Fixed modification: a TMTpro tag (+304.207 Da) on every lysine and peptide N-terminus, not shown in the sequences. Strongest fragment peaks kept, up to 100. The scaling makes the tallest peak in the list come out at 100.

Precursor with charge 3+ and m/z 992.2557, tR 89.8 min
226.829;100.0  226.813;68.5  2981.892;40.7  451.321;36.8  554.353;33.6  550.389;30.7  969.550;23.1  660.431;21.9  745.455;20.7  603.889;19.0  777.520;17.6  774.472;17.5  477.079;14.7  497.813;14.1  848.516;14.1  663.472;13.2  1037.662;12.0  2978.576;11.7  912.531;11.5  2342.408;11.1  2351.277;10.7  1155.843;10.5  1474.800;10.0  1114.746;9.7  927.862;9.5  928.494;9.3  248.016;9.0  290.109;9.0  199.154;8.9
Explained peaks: 451.32 [y1 +K]; 550.39 [y2 +V]; 663.47 [y3 +I]; 777.52 [y4 +N]; 1037.66 [y6 +FL]; 497.81 [b3++ +KQE]; 554.35 [b4++ +I]; 603.89 [b5++ +V]; 660.43 [b6++ +L]; 774.47 [b8++ +NN]; 969.55 [b12++]
Ranking:
  KQEIVLNNFGADFLNIVK	99%
PTMs: only the fixed ones; Monoisotopic mass: 2973.7473 Da; Taxon: Bdellovibrio bacteriovorus; Order taken from the database: K1-E3, F9-D12, F13-L14

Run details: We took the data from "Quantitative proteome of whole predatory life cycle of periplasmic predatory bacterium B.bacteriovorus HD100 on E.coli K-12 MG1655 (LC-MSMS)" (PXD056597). Material from Bdellovibrio bacteriovorus HD100 was analysed. Sample conditions: strain: HD100 and K-12 MG1655; material: cell pellet; genotype: wild type; medium: Ca/HEPES buffer. Protein digestion was performed with trypsin. Spectra were acquired on Orbitrap Fusion Lumos.